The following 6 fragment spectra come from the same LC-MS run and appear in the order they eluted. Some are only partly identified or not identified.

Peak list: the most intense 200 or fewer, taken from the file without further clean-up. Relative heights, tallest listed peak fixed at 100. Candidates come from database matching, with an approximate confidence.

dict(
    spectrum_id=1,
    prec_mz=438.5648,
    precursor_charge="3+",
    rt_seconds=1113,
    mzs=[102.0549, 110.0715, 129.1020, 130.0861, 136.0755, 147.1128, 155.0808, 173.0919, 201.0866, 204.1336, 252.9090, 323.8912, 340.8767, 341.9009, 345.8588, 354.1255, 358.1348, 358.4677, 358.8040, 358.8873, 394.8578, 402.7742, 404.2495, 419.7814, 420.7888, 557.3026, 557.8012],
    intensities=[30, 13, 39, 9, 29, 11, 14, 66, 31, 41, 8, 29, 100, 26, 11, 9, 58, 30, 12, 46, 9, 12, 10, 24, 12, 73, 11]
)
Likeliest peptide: AENLRNPDSLGK [90%]
Bond coverage: 4 of 11
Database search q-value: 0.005
Protein's organism: Saccharomyces cerevisiae
Measured neutral mass: 1312.673 Da
Marked peaks: imm. E (102.05), y1-H2O (129.10), y1-NH3 (130.09), y1 (147.11), a2 (173.09), b2 (201.09), y2 (204.13), y4 (404.25), y10(2+) (557.30), y10(2+) isotope (557.80)

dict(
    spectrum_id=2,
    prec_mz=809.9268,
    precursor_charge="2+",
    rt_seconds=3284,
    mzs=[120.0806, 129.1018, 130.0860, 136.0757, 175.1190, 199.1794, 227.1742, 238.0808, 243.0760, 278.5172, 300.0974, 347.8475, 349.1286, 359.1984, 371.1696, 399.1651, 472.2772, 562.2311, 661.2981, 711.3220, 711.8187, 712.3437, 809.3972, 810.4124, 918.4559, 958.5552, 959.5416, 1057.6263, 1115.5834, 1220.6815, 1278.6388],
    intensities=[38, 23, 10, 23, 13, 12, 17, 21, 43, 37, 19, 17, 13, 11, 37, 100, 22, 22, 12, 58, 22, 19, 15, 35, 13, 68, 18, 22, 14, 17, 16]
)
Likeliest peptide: (+42.01)-YQNNVLNAILASEK [55%]; or other [45%]
Measured neutral mass: 1617.839 Da
Marked peaks: y1-H2O (129.10), y1-NH3 (130.09), imm. Y (136.08), b4 (562.23), b5 (661.30), y9 (958.56), y10 (1057.63)

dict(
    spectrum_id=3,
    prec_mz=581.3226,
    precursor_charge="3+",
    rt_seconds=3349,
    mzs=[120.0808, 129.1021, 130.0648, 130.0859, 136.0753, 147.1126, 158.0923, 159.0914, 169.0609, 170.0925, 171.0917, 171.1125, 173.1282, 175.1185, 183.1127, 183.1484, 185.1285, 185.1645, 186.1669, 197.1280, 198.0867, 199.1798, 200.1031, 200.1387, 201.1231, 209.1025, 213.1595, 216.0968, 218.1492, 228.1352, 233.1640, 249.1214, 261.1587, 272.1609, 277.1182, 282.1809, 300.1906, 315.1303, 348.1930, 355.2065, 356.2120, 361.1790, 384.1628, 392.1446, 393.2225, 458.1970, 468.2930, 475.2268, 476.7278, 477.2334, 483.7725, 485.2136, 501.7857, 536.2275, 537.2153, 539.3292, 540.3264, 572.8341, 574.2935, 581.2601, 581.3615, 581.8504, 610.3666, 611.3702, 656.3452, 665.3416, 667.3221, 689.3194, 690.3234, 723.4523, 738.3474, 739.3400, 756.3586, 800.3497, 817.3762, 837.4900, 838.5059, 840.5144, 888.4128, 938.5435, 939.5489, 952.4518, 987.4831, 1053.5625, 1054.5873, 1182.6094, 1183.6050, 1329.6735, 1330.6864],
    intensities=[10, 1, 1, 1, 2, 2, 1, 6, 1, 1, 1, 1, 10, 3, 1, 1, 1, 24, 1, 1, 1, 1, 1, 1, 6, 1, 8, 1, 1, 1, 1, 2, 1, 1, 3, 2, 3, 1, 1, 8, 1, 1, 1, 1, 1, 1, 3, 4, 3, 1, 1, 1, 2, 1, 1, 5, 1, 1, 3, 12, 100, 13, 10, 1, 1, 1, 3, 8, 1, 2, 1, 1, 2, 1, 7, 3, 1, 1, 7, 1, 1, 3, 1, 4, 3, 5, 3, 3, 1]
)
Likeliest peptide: no peptide assigned
Measured neutral mass: 1740.946 Da

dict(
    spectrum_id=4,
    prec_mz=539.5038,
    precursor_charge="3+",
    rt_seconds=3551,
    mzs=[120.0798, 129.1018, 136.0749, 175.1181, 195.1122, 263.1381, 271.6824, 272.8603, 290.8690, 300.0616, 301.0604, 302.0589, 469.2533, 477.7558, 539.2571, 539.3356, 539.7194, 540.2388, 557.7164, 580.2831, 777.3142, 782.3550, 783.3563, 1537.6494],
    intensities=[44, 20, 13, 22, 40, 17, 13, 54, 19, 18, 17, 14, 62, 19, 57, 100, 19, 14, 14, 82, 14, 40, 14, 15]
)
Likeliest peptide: no peptide assigned
Measured neutral mass: 1615.490 Da

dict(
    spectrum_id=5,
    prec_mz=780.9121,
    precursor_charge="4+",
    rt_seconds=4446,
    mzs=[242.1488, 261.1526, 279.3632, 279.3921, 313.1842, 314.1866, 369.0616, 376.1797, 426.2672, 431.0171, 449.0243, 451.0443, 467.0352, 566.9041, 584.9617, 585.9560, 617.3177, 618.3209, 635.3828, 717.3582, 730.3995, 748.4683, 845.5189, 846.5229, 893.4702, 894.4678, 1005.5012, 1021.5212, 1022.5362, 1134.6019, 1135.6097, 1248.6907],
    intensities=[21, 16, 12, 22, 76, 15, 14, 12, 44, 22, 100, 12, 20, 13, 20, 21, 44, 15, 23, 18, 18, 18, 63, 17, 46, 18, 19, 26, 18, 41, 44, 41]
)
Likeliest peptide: unidentified
Measured neutral mass: 3119.619 Da

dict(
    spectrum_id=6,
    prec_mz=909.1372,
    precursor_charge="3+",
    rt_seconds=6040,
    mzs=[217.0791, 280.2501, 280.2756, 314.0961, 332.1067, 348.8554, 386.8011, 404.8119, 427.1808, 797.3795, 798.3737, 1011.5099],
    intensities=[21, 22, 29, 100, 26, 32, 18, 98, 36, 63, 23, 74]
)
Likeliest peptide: DESIPYNLEIVTLNILTPEGYGFK [60%]; or other [40%]
Measured neutral mass: 2724.390 Da
Marked peaks: a2 (217.08), b3-H2O (314.10), b3 (332.11), b4-H2O (427.18), y7 (797.38), y9 (1011.51)

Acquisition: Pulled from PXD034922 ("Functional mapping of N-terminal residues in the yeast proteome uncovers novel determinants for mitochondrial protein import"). The analysed material came from Saccharomyces cerevisiae. Recorded for this sample: strain: BY4741; material: cells; genotype: ARD1-protein A tagged; treatment: bait Ard1p (NatA); extract: IgG affinity purification of translating ribosomes (sel-TRAP). Digestion of the proteins employed trypsin. These are HCD spectra acquired on Q Exactive.